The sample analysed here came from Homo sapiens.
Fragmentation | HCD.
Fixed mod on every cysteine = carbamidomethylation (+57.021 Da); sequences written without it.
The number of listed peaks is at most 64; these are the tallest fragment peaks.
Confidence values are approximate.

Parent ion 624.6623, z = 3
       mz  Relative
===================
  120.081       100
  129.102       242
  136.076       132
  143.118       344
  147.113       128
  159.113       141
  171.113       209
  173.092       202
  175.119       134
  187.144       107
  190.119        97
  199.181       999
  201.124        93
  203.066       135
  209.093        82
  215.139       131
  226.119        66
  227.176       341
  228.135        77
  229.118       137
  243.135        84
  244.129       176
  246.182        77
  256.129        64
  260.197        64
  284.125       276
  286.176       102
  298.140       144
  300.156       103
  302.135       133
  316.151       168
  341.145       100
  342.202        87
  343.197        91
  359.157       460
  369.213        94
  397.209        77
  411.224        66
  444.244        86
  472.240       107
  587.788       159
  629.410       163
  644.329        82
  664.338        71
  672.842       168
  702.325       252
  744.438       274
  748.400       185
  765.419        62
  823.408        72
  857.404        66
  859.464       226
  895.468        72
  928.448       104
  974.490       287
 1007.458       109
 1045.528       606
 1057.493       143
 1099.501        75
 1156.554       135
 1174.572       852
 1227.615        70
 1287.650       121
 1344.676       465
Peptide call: ILDSVGIEADDDRLNKV
Match probability: 99%
Mods: none | Formula: C79H134N22O30 | Share of listed intensity explained: 71% | Cleavages seen: 11 of 16
Annotated peaks:
| m/z | ion |
|---|---|
| 143.118 | internal GI-CO |
| 171.113 | internal GI |
| 199.181 | a2 |
| 201.124 | internal LD-CO |
| 203.066 | internal DS |
| 215.139 | internal IE-CO |
| 226.119 | internal SVG-H2O |
| 227.176 | b2 |
| 228.135 | internal LN |
| 229.118 | internal LD |
| 243.135 | internal IE |
| 244.129 | internal SVG |
| 246.182 | y2 |
| 284.125 | internal DSV-H2O |
| 298.140 | internal LDS-H2O |
| 300.156 | internal GIE |
| 302.135 | internal DSV |
| 316.151 | internal LDS |
| 342.202 | b3 |
| 343.197 | y3-NH3 |
| 359.157 | internal DSVG |
| 411.224 | b4-H2O |
| 587.788 | y10^2 |
| 629.410 | y5 |
| 644.329 | y11^2 |
| 672.842 | y12^2 |
| 744.438 | y6 |
| 823.408 | y15^2 |
| 859.464 | y7 |
| 974.490 | y8 |
| 1045.528 | y9 |
| 1156.554 | y10-H2O |
| 1174.572 | y10 |
| 1287.650 | y11 |
| 1344.676 | y12 |